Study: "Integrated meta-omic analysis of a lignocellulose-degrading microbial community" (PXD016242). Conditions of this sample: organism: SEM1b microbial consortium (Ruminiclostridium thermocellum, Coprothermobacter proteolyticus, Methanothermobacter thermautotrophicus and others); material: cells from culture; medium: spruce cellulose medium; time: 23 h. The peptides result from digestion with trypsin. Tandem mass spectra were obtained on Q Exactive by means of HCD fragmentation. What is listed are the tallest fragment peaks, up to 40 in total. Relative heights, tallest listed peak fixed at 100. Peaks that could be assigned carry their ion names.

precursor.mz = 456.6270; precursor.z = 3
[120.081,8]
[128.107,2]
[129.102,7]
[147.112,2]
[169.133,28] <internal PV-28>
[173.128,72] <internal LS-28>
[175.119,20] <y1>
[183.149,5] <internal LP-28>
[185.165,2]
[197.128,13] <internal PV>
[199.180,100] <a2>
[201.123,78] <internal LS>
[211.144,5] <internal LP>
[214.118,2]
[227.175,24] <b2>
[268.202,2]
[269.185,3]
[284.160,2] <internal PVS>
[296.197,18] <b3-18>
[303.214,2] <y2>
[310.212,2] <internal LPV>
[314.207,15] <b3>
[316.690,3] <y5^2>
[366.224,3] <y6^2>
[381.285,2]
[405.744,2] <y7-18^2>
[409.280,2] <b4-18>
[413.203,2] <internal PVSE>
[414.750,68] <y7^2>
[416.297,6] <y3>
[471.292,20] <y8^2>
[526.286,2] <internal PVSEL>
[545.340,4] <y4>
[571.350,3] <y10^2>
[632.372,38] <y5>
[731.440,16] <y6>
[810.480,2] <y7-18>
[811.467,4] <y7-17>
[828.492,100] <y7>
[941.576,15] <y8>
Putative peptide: LLSILPVSELKR
Estimated probability: 99%
Modified residues: none; Calculated mass: 1366.8548 Da; Mass error: +3.2 ppm; Bonds covered: 10 of 11; Protein: V-type ATP synthase beta chain (atpB, L7VP93); Position in protein: 433-444; Organism: Thermoclostridium stercorarium; Precursor neutral mass: 1366.859 Da; Order taken from the database: none